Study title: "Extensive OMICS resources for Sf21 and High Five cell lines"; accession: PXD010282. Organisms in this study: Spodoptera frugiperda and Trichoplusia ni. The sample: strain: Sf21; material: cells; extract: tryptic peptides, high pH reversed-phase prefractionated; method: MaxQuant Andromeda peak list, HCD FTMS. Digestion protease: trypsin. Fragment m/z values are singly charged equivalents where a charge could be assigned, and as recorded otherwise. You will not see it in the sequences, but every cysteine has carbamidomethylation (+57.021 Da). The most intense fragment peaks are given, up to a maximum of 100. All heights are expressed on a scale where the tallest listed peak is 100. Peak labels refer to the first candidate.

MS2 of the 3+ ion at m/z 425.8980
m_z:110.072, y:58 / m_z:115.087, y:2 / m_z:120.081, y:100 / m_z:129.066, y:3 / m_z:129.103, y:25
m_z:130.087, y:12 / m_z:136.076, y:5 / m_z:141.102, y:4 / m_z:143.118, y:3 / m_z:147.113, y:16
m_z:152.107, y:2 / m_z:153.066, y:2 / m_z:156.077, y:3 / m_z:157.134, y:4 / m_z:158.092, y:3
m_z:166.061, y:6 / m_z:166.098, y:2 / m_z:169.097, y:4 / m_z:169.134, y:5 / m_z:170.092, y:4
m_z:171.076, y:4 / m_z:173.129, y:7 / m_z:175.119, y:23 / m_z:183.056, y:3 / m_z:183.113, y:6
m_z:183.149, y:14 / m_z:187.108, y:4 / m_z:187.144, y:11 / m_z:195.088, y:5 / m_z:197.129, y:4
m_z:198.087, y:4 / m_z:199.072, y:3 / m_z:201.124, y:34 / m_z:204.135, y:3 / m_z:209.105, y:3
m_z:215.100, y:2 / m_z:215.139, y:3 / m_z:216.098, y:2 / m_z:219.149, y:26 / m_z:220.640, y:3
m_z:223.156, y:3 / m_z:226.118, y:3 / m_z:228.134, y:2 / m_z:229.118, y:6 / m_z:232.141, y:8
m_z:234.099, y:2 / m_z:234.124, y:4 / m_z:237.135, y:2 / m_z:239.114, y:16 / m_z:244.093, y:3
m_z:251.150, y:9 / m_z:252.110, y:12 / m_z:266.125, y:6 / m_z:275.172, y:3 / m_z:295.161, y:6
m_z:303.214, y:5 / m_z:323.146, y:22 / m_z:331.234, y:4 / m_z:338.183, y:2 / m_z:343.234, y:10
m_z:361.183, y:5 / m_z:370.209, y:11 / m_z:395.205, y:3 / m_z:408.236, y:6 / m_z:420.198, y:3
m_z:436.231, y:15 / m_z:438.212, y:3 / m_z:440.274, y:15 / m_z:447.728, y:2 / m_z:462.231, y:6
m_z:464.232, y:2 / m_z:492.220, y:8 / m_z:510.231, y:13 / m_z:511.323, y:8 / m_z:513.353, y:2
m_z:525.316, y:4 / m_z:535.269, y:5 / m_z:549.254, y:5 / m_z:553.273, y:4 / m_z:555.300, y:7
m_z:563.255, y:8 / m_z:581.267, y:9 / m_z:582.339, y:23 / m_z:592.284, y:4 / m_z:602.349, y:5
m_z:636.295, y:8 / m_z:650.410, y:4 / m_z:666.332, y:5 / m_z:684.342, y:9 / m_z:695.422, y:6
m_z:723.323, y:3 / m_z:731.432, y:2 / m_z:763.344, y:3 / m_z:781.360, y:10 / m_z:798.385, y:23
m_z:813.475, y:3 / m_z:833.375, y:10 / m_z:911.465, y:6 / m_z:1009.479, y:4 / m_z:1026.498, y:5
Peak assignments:
110.072: immonium H
129.103: y1-H2O
130.087: y1-NH3
147.113: y1
228.134: internal LGG
239.114: b2
244.093: internal GDA
252.110: internal GGH
266.125: internal GHA
323.146: internal GGHA
331.234: y3
338.183: b3
395.205: b4
492.220: b5-H2O
510.231: b5
525.316: y5
553.273: a6
563.255: b6-H2O
581.267: b6
582.339: y6
695.422: y7
Rank 1: HTVGDALGGHAIK (0.99)
Mods: none
Chemical formula: C55H90N18O17
Mass error: -0.8 ppm
Bond coverage: 9 of 12
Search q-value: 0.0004
From protein: Cathepsin B-like (LOC113491927, A0A7E5V9K0)
Residues: 272-284
Order not shown by the fragments: H1-T2, G9-H10, A11-I12